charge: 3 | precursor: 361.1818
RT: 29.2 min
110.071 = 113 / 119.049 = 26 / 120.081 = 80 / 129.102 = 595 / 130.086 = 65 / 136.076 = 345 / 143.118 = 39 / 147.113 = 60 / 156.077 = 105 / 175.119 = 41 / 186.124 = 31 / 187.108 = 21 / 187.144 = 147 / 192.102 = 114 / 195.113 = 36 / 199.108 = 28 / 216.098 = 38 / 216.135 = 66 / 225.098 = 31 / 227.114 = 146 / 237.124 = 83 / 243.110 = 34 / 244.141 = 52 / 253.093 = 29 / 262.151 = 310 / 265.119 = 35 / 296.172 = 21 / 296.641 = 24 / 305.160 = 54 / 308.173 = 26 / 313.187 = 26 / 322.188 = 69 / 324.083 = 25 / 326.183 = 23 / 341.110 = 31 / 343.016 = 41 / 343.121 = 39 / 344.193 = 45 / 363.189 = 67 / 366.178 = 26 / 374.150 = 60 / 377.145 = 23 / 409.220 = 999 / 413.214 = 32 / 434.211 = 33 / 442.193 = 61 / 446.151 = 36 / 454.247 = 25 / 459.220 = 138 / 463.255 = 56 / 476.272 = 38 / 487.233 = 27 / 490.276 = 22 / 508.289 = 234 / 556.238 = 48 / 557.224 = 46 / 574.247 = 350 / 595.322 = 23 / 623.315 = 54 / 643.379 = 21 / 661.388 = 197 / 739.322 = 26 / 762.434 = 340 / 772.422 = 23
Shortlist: {"KSQDDVSRF": "99%"}
PTMs: none | Chemical formula: C45H72N14O17 | Theoretical neutral mass: 1080.5200 Da | Source protein: Collagen alpha-3(VI) chain (COL6A3, P12111) | Position in protein: 1551-1559 | Protein's organism: Homo sapiens | Measured neutral mass: 1080.524 Da | Order not shown by the fragments: K1-S2, R8-F9
Identified fragments: 120.081 [imm(F)] | 199.108 [b2-NH3] | 216.135 [b2] | 305.160 [y2-NH3] | 322.188 [y2] | 326.183 [b3-H2O] | 344.193 [b3] | 409.220 [y3] | 442.193 [b4-NH3] | 446.151 [internal-SQDD] | 459.220 [b4] | 490.276 [y4-H2O] | 508.289 [y4] | 556.238 [b5-H2O] | 557.224 [b5-NH3] | 574.247 [b5] | 623.315 [y5]

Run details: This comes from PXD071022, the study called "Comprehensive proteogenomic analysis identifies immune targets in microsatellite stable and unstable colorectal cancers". Sample from Homo sapiens. Sample conditions: material: primary tumor tissue (colon); clinical group: colorectal adenocarcinoma; extract: HLA class I peptides (W6/32 immunoprecipitation). Enzyme field: none; sample not digested. The peptides were measured on Orbitrap Ascend.